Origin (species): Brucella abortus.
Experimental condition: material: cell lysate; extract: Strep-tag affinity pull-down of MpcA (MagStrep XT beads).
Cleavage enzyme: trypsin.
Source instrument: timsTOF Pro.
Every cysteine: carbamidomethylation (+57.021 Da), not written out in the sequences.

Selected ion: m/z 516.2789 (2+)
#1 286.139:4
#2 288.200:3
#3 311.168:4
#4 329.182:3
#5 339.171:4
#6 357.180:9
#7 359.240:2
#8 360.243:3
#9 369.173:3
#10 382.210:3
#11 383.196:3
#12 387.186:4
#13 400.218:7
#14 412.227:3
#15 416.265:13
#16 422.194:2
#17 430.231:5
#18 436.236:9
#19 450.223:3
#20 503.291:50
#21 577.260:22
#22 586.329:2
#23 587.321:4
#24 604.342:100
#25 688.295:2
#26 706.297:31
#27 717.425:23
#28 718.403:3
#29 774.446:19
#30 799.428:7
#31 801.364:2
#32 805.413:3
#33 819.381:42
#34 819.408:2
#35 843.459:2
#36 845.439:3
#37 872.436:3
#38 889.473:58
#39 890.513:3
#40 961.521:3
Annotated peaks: 288.200 -> y2, 359.240 -> y3, 416.265 -> y4, 503.291 -> y5, 604.342 -> y6, 717.425 -> y7, 774.446 -> y8, 889.473 -> y9, 586.329 -> y6-H2O, 587.321 -> y6-NH3, 872.436 -> y9-NH3, 436.236 -> y9-H2O 2+, 286.139 -> int(N(+0.98)GL), 329.182 -> int(SGAI), 387.186 -> int(N(+0.98)GLT)
Proposed peptide: AAN(+0.98)GLTSGAIR (prob. 0.99)
Theoretical neutral mass: 1030.5407 Da
Intensity explained: 63%
Backbone bonds with an ion: 8 of 10
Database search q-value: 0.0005
Taxon: Brucella abortus
Precursor neutral mass: 1030.543 Da
Order not shown by the fragments: I10-R11